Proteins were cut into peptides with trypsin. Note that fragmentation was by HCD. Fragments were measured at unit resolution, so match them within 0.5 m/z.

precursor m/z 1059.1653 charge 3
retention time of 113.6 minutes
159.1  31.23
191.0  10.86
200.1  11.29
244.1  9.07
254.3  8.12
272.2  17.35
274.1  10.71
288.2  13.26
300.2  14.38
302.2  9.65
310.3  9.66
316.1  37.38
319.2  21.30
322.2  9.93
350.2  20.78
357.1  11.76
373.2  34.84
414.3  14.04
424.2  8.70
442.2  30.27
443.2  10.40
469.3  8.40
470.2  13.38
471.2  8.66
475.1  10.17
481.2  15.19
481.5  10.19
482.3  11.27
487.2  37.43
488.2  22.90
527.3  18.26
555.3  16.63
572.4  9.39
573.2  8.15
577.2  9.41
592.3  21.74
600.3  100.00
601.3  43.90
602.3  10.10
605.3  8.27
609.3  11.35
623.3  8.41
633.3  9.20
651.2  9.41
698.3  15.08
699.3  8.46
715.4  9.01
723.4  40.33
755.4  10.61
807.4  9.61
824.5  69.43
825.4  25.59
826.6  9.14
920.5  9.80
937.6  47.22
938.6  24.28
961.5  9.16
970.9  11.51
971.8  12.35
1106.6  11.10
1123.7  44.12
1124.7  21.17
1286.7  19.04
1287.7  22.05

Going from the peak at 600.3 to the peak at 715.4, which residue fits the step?
The gap amounts to 115.1; the matching residue is aspartate (D) at residue mass 115.0.

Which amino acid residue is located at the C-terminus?
It is lysine (K).

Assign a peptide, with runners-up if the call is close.
(pyro)-QGFGNIDGEYWLGLENIYWLTNQGNYK
Probability correct: 0.99

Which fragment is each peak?
W immonium = 159.1, a3 = 288.2, y2 = 310.3, b3 = 316.1, b4 = 373.2, y3 = 424.2, y8++ or b5-H2O = 469.3, b5-NH3 = 470.2, y4 = 481.2, b5 = 487.2, y5-NH3 = 592.3, b6 = 600.3, b6 isotope = 601.3, y5 = 609.3, b7-NH3 = 698.3, b7-NH3 isotope = 699.3, b7 = 715.4, y6 = 723.4, b8-NH3 = 755.4, y7-NH3 = 807.4, y7 = 824.5, y7 isotope = 825.4, y8-NH3 = 920.5, y8 = 937.6, y8 isotope = 938.6, y9 = 1123.7, y9 isotope = 1124.7, y10 = 1286.7

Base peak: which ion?
At m/z 600.3: b6, corresponding to the first 6 residues (QGFGNI), charge 1+.

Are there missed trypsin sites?
Count: 0.

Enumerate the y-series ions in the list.
y2, y3, y4, y5, y6, y7, y8, y9 and y10.